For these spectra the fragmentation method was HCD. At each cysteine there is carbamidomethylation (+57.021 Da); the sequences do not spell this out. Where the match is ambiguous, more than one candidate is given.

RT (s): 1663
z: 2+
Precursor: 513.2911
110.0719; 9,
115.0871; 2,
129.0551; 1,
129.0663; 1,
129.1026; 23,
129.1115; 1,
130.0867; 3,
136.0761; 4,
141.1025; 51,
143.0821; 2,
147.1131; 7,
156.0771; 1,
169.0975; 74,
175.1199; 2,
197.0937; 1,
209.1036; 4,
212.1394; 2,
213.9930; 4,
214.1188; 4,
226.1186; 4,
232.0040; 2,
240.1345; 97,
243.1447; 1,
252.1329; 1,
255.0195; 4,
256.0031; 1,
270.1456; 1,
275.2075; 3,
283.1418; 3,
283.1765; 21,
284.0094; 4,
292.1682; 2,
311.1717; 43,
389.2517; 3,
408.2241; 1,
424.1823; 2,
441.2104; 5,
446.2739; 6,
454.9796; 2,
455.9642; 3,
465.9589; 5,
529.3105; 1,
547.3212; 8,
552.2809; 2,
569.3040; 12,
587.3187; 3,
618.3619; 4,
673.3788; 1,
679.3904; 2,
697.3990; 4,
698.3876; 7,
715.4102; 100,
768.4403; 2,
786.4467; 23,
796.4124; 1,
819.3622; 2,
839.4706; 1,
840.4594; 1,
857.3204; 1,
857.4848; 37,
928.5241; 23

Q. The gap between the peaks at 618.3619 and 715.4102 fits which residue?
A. The match is proline (P): gap 97.0483, residue mass 97.0528.

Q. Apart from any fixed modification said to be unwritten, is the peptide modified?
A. No, nothing to report.

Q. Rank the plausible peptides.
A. {"PAAAPATGNKK": 0.99}

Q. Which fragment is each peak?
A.
  715.4102 y7
  240.1345 b3
  169.0975 b2
  141.1025 a2
  311.1717 b4
  857.4848 y9
  928.5241 y10
  129.1026 y1-H2O
  786.4467 y8
  283.1765 a4
  569.3040 internal PATGNK
  547.3212 y5
  147.1131 y1
  698.3876 y7-NH3
  446.2739 y4
  441.2104 internal PATGN
  697.3990 y7-H2O
  618.3619 y6
  214.1188 internal AAA
  389.2517 y3
  130.0867 y1-NH3
  275.2075 y2
  143.0821 internal AA
  115.0871 internal AA-CO
  768.4403 y8-H2O
  212.1394 a3
  839.4706 y9-H2O
  529.3105 y5-H2O
  243.1447 internal NK
  270.1456 internal PAT
  408.2241 b5
  840.4594 y9-NH3
  252.1329 internal PAT-H2O